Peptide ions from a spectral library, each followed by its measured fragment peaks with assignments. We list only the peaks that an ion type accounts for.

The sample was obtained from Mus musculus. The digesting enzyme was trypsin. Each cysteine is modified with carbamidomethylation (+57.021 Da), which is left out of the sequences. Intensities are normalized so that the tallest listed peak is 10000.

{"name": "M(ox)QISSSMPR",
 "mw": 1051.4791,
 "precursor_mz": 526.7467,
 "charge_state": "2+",
 "mzs": [101.071,104.053,158.092,175.071,175.119,201.122,212.103,255.144,259.074,272.171,276.101,325.185,389.185,403.214,490.243,494.745,577.274,646.296,664.307,777.391,888.424,905.453],
 "intensities": [1223,445,470,464,1984,532,1039,1605,1222,947,3464,964,1819,524,1234,870,2391,586,10000,6665,1360,1091],
 "assignment": ["Imm-Q","Imm-M","y1-NH3","internal-SS","y1","internal-IS","b2-CH4SO","y2-NH3","b2-NH3","y2","b2","b3-CH4SO","b3","y3","y4","precursor-CH4SO++","y5","y6-H2O","y6","y7","y8-NH3","y8"]}
Certainty: 0.99